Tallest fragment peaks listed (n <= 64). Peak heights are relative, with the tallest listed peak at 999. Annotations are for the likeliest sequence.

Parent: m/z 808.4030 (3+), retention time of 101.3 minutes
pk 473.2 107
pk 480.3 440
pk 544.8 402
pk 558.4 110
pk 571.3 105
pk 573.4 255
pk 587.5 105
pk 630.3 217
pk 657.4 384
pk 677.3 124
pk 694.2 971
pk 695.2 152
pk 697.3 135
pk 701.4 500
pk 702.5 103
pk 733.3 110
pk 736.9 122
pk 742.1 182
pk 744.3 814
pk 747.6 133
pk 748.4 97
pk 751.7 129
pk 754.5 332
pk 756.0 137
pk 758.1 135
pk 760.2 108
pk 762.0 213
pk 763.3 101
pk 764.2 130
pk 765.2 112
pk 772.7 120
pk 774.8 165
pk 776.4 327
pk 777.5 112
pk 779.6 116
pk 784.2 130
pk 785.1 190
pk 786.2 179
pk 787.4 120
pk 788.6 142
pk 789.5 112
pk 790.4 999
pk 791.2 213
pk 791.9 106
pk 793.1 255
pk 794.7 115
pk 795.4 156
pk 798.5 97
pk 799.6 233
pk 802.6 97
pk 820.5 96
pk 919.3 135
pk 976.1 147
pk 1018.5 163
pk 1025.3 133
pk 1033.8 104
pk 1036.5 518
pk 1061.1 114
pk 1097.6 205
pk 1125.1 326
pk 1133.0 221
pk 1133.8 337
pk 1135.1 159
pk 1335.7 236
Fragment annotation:
473.2 y4
587.5 y5
480.3 y8^2
544.8 y9^2
694.2 y12^2
1033.8 y18^2
558.4 b4
657.4 b5
820.5 b6
1036.5 b8
1133.8 b9
1335.7 b11
776.4 b13^2
919.3 b15^2
976.1 b16^2
1061.1 b18^2
1125.1 b19^2
1018.5 b8-H2O
Shortlist: {"[TMT6plex]-GASIVYSEPSDESRENVAQR": 0.99}
Calculated mass: 2422.1927 Da
Precursor error: -2.3 ppm
Explained intensity: 36%
Bond coverage: 13 of 19
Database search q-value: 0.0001
Protein match: Serine racemase (Srr, Q76EQ0)
Position in protein: 122-141
Precursor neutral mass: 2422.187 Da
Specificity: one end was not made by the enzyme
Residues the ladder does not order: G1-A2, S3-I4, S7-E8, S10-D11, R14-E15, V17-A18

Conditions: Organism of origin: Rattus norvegicus. Experimental condition: strain: Han Wistar (RjHan:WI); time: 12 weeks on diet; diet: CDAA and CSAA animals mixed in one TMT plex. Protease used: trypsin. MS instrument: Orbitrap Fusion Lumos | fragmentation: CID. Expect fragment mass errors of up to 0.5 m/z.